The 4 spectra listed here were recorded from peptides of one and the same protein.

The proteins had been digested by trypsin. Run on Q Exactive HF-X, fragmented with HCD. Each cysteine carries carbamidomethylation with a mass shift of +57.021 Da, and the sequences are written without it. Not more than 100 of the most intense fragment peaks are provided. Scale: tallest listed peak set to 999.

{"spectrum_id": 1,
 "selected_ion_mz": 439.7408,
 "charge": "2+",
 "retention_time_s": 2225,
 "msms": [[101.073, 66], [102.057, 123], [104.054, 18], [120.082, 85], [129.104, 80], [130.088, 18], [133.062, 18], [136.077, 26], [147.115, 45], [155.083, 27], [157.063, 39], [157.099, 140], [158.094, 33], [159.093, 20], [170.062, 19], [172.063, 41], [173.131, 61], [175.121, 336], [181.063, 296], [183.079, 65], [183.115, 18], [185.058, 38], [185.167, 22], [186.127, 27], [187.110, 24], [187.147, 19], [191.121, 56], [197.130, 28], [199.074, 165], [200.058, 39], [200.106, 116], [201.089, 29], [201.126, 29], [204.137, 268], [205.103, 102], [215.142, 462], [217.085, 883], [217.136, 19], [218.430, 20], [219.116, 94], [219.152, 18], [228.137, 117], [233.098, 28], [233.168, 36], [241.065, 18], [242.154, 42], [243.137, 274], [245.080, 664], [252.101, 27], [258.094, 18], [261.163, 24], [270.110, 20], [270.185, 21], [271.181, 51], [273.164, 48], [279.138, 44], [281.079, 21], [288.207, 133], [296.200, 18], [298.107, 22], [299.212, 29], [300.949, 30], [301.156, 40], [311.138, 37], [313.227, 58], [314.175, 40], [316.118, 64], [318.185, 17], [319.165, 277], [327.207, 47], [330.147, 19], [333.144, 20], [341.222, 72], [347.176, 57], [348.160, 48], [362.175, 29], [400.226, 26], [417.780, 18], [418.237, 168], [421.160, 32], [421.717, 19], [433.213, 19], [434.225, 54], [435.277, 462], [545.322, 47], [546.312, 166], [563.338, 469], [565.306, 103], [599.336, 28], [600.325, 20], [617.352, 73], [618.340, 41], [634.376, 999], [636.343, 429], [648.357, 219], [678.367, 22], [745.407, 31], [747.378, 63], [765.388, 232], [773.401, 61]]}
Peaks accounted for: 102.057 = imm E, 120.082 = imm F, 129.104 = y1-H2O, 130.088 = y1-NH3, 147.115 = y1, 186.127 = y2-H2O, 187.110 = y2-NH3, 204.137 = y2, 215.142 = a2, 243.137 = b2, 301.156 = y3-H2O, 314.175 = b3, 318.185 = internal AFV, 319.165 = y3, 330.147 = internal EAF-H2O, 348.160 = internal EAF, 362.175 = internal FVD, 400.226 = y4-H2O, 418.237 = y4, 433.213 = internal AFVD, 565.306 = y5, 636.343 = y6, 747.378 = y7-H2O, 765.388 = y7
Candidate: IEAFVDGK
Chance of being right: 0.99
Competing matches: none found
Probable co-eluting peptide: DEAQFIR/2 at m/z 439.73, with 175.121 = y1, 245.080 = b2, 288.207 = y2, 316.118 = b3, 435.277 = y3, 563.338 = y4, 634.376 = y5

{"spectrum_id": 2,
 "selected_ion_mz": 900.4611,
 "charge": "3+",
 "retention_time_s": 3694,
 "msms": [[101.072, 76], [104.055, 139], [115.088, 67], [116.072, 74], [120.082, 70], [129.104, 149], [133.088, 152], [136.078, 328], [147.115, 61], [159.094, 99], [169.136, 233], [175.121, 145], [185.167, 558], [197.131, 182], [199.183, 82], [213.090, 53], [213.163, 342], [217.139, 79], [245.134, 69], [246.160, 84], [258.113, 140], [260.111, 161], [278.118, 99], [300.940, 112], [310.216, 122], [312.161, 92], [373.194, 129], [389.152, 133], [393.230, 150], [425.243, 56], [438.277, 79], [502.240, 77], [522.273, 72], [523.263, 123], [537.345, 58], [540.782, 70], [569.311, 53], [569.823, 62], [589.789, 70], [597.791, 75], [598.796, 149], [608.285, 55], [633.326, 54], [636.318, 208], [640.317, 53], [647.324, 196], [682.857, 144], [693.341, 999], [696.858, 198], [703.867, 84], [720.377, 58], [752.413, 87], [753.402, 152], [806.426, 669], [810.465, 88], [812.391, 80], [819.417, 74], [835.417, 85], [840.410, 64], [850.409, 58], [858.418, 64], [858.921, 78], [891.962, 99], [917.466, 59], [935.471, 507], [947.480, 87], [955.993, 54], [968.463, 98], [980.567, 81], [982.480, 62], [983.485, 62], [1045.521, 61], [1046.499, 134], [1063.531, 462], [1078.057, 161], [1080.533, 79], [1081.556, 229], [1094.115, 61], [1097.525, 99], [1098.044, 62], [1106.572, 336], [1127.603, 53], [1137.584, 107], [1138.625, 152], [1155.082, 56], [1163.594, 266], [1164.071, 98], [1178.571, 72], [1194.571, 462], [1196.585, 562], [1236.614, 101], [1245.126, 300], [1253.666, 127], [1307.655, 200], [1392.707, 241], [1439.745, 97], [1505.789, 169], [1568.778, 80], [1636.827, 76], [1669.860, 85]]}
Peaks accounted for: 101.072 = imm Q, 104.055 = imm M, 120.082 = imm F, 169.136 = internal PV-CO, 175.121 = y1, 197.131 = internal PV, 213.090 = internal DP, 217.139 = internal LM-CO, 245.134 = internal LM, 246.160 = y2, 258.113 = internal QE, 260.111 = internal MQ, 310.216 = internal PVL, 312.161 = internal DPV, 373.194 = internal LMQ, 389.152 = internal MQE, 393.230 = y3, 425.243 = internal IDPV, 502.240 = internal LMQE, 522.273 = y4, 523.263 = y9-H2O²⁺, 589.789 = b10-H2O²⁺, 597.791 = y10²⁺, 598.796 = b10²⁺, 636.318 = y5, 647.324 = b11²⁺, 693.341 = y6, 696.858 = b12²⁺, 703.867 = y12²⁺, 753.402 = b13²⁺, 806.426 = y7, 840.410 = b7, 917.466 = y8-H2O, 935.471 = y8, 947.480 = b16²⁺, 968.463 = b8, 1045.521 = y9-H2O, 1046.499 = y9-NH3, 1063.531 = y9, 1081.556 = b9, 1178.571 = b10-H2O, 1194.571 = y10, 1196.585 = b10, 1307.655 = y11, 1392.707 = b12, 1505.789 = b13, 1636.827 = b14
Candidate: VDNFLNHQIDPVLMQEIGNEFAR
Chance of being right: 0.99
Competing matches: none found
Probable co-eluting peptide: LVYNGPFQLTEWDGTGLSWVYKK/3 at m/z 901.14, with 147.115 = y1, 213.163 = b2, 438.277 = y3, 537.345 = y4, 810.465 = y6, 980.567 = y8, 1253.666 = y11, 1439.745 = y12

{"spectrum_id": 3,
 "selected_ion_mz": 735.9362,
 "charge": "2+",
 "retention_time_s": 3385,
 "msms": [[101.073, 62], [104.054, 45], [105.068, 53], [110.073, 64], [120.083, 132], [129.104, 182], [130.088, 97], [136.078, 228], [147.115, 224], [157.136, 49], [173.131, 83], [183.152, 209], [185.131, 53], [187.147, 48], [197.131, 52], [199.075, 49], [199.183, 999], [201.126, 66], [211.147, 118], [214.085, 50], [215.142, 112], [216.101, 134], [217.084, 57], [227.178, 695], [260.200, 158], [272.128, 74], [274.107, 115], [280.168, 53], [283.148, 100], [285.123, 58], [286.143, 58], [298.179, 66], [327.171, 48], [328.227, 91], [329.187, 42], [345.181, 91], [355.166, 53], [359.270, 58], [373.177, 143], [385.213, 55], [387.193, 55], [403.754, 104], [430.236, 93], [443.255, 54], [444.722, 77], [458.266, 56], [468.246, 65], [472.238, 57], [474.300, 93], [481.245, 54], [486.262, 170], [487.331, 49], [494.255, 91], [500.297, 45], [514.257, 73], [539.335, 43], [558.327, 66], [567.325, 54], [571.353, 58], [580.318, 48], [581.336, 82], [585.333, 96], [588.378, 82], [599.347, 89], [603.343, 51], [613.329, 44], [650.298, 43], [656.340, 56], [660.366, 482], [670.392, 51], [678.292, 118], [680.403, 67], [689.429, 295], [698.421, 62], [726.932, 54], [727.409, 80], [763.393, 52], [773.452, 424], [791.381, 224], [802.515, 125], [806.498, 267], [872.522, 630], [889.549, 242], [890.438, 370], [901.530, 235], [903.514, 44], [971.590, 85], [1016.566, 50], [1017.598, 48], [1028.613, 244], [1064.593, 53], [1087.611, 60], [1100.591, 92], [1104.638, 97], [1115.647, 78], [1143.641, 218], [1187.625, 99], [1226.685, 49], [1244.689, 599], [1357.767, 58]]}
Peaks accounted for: 129.104 = y1-H2O, 130.088 = y1-NH3, 147.115 = y1, 187.147 = internal LT-CO, 197.131 = internal LT-H2O, 199.075 = internal TD-H2O, 199.183 = a2, 215.142 = internal LT, 217.084 = internal TD, 227.178 = b2, 260.200 = y2, 272.128 = internal DGV, 274.107 = internal TDG, 328.227 = b3, 359.270 = y3, 373.177 = internal TDGV, 387.193 = internal LTDG, 443.255 = b4, 474.300 = y4, 571.353 = a6, 581.336 = b6-H2O, 585.333 = y5-H2O, 599.347 = b6, 603.343 = y5, 660.366 = y6, 670.392 = y13-H2O²⁺, 680.403 = b7-H2O, 698.421 = b7, 726.932 = p-H2O²⁺, 773.452 = y7, 872.522 = y8, 971.590 = y9, 1028.613 = y10, 1143.641 = y11, 1226.685 = y12-H2O, 1244.689 = y12, 1357.767 = y13
Candidate: ILTDGVVLGEDVLK
Chance of being right: 0.99
Competing matches: none found

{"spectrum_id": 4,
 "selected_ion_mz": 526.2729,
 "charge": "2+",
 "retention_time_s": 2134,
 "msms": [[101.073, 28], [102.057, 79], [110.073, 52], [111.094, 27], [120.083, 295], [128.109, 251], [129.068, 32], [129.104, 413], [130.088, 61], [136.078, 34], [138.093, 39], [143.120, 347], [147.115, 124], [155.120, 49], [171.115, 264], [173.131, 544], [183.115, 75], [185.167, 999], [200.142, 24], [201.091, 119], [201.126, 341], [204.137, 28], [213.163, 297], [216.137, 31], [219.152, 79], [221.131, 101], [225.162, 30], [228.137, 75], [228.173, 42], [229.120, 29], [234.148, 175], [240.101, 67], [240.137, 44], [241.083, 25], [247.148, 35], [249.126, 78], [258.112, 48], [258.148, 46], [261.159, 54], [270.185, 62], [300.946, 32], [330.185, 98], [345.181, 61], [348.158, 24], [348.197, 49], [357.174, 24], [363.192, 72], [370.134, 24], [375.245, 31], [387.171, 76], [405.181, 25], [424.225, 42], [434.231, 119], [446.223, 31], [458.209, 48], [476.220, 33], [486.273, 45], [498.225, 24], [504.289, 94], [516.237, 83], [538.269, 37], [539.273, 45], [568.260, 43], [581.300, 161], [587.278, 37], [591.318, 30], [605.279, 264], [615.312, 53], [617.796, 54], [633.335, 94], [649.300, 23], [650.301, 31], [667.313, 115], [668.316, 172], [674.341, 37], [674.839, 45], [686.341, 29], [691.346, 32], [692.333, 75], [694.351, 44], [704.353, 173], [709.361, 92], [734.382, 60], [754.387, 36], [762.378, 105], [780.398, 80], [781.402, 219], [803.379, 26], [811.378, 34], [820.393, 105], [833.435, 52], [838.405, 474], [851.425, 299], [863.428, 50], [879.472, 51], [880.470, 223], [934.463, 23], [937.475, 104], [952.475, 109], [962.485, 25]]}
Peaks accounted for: 102.057 = imm E, 120.083 = imm F, 173.131 = a2, 183.115 = b2-H2O, 201.091 = y2-H2O, 201.126 = b2, 330.185 = b3-H2O, 348.197 = b3, 375.245 = internal FVK, 504.289 = internal FVKE, 516.237 = internal KEEE, 587.278 = y5-H2O, 605.279 = y5, 686.341 = y6-H2O, 704.353 = y6, 851.425 = y7, 934.463 = y8-H2O, 952.475 = y8, 962.485 = b8
Candidate: VTFVKEEEA
Chance of being right: 0.90
Competing matches: none found
Probable co-eluting peptide: AVVIENYGGK/2 at m/z 525.29, with 147.115 = y1, 171.115 = b2, 204.137 = y2, 261.159 = y3, 270.185 = b3, 424.225 = y4, 538.269 = y5, 667.313 = y6, 780.398 = y7, 879.472 = y8

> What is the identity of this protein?
Xanthine phosphoribosyltransferase (xpt, A0A7Z8G5F6, Carnobacterium divergens).

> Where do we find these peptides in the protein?
ILTDGVVLGEDVLK (8-21), VDNFLNHQIDPVLMQEIGNEFAR (22-44), IEAFVDGK (178-185), VTFVKEEEA (186-194).

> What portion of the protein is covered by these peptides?
Out of 194 residues, 54; that is 28%.